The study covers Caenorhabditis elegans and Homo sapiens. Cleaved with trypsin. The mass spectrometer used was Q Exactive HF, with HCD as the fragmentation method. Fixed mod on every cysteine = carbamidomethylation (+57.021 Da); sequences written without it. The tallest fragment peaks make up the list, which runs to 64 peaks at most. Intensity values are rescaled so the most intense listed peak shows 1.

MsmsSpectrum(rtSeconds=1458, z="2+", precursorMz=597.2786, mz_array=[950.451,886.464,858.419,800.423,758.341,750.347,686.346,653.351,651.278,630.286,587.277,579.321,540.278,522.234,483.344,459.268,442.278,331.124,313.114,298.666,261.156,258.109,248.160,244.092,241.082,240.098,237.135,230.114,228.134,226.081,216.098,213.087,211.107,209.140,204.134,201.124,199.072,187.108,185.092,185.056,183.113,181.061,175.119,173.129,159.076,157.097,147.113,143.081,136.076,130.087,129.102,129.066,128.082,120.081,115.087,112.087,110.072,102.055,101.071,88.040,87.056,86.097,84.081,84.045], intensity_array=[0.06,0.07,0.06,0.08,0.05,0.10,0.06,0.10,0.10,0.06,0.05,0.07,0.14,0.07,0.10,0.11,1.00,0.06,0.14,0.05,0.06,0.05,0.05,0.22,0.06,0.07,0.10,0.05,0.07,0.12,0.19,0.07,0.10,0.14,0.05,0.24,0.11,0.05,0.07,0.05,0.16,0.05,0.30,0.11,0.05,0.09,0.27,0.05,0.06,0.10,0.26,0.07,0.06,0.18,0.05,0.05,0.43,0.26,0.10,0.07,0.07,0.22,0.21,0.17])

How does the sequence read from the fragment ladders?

The precursor at m/z 597.2786 with charge 2+ has a neutral mass of 1192.543 Da.

The y series goes from the C-terminus, and its starting value is water plus a proton (19.018):
y1 147.113: +128.095 = K
y2 261.156: +114.043 = N
y4 522.234: +261.078 = a gap, perhaps C(+57.02) + T, or M(+15.99) + N
y5 651.278: +129.044 = E
y6 750.347: +99.069 = V
y8 950.451: +200.104 = a gap, perhaps L/I + S, or T + V
Gap from the last y ion to MH+: 243.10 = a gap, perhaps D + Q, or E + N, or G + W

In the b series, reading runs from the N-terminus and begins at a proton (1.007):
b2 244.092: +243.085 = a gap, perhaps D + Q, or E + N, or G + W
b3 331.124: +87.032 = S

Between the cleavages of b 331.124 and y 750.347, by the precursor mass: 113.09 = L/I

Result: [243.085]SLVE[261.078]NK, incomplete where a mass is shown. Any L could be I.

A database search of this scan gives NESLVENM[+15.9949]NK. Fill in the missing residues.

The gap of 243.085 is NE, calculated 243.086.
The gap of 261.078 is NM[+15.9949], calculated 261.078.
Its calculated mass is 1192.539 Da, and the precursor gives 1192.543.

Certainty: 99%
Interpreted peaks: 84.045 (E-H2O immonium) | 84.081 (K-NH3 immonium) | 86.097 (L/I immonium) | 87.056 (a1) | 102.055 (E immonium) | 129.102 (y1-H2O) | 130.087 (y1-NH3) | 147.113 (y1) | 216.098 (a2) | 226.081 (b2-H2O) | 244.092 (b2) | 261.156 (y2) | 313.114 (b3-H2O) | 331.124 (b3) | 522.234 (y4) | 587.277 (y5-CH4SO) | 651.278 (y5) | 686.346 (y6-CH4SO) | 750.347 (y6) | 886.464 (y8-CH4SO) | 950.451 (y8)
Probable co-eluting peptide: ERETNQETFGHNAVR (3+), giving 175.119 (y1) | 459.268 (y4) | 630.286 (b5) | 653.351 (y6) | 758.341 (b6)